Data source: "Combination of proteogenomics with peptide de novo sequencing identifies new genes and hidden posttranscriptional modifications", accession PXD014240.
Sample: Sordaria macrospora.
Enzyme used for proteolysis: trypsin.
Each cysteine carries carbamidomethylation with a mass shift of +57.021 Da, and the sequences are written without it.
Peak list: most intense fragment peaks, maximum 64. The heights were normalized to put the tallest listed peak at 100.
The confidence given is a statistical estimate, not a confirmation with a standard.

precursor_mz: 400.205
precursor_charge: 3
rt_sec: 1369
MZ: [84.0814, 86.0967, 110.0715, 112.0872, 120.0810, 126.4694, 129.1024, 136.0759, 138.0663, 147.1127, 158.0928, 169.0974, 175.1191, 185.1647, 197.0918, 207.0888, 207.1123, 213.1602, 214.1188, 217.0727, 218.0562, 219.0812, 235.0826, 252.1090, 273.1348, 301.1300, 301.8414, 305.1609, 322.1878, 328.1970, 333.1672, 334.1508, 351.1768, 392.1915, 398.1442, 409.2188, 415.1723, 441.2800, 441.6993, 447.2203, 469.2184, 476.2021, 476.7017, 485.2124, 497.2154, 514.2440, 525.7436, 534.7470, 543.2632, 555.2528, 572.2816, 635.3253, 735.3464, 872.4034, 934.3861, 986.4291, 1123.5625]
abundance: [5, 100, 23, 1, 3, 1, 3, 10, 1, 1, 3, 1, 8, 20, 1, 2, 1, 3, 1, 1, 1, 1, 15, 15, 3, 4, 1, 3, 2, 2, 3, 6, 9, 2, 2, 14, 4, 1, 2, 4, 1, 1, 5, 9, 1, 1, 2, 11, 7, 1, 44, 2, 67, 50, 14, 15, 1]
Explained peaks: 86.10 is imm. L/I, 110.07 is imm. H, 112.09 is imm. R-NH3, 120.08 is imm. F, 136.08 is imm. Y, 158.09 is y1-NH3, 175.12 is y1, 185.16 is a2, 213.16 is b2, 214.12 is internal VN, 252.11 is internal NH, 273.13 is internal HY-CO, 301.13 is internal HY, 305.16 is y2-NH3, 322.19 is y2, 351.18 is internal VNH, 392.19 is y3-NH3, 409.22 is y3, 415.17 is internal NHY, 485.21 is y7-NH3^2, 514.24 is internal VNHY, 534.75 is y8-NH3^2, 543.26 is y8^2, 555.25 is y4-NH3, 572.28 is y4, 735.35 is y5, 872.40 is y6
Leading candidate: IVNHYYSFR 0.99
Chemical formula: C57H79N15O14 | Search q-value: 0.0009 | Protein match: UDP-N-acetylglucosamine diphosphorylase (SMACR_12608, A0A8S9A7S6) | Residues: 339-347 | Species: Sordaria macrospora | Precursor neutral mass: 1197.593 Da | Termini: one end was not made by the enzyme | Residues whose order the peaks leave open: none